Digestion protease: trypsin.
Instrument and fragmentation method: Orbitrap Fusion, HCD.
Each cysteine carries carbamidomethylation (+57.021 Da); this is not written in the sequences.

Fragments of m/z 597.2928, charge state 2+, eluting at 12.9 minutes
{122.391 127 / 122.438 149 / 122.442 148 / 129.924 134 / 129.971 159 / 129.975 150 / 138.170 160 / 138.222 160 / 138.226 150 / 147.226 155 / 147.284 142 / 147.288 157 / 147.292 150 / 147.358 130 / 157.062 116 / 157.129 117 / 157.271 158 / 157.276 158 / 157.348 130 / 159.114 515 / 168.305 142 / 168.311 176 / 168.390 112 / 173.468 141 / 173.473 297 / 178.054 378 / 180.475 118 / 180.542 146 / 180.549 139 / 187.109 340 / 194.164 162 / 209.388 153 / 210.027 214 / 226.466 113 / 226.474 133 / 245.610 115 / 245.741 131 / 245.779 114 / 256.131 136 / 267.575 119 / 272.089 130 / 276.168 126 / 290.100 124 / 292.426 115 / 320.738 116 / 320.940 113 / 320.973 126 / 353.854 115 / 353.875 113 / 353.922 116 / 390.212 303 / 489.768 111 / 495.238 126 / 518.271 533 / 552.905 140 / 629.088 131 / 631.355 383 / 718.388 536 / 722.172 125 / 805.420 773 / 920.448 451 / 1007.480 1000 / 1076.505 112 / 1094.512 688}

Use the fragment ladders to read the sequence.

The precursor at m/z 597.2928 with charge 2+ has a neutral mass of 1192.571 Da.

The y series is read from the C-terminus and starts from water plus a proton (19.018):
y2 276.168: +257.150 = a gap consistent with E + K, or R + T
y3 390.212: +114.044 = N
y4 518.271: +128.059 = Q
y5 631.355: +113.084 = L/I
y6 718.388: +87.033 = S
y7 805.420: +87.032 = S
y8 920.448: +115.028 = D
y9 1007.480: +87.032 = S
y10 1094.512: +87.032 = S
From the final y ion to the full peptide (MH+): 99.07 = V

Reading, N- to C-terminus: VSSDSSLQN[257.150 Da] (unresolved stretches are given as masses). L stands for leucine or isoleucine, which have the same mass.

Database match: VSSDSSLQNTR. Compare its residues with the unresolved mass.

The gap of 257.150 is TR, calculated 257.149.
Whole peptide: calculated 1192.568 Da, measured 1192.571.

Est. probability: 99%
What each peak is:
m/z 159.114: a2
m/z 187.109: b2
m/z 256.131: b3-H2O
m/z 272.089: SSD-H2O internal
m/z 276.168: y2
m/z 290.100: SSD internal
m/z 390.212: y3
m/z 495.238: y9-H2O++
m/z 518.271: y4
m/z 631.355: y5
m/z 718.388: y6
m/z 805.420: y7
m/z 920.448: y8
m/z 1007.480: y9
m/z 1076.505: y10-H2O
m/z 1094.512: y10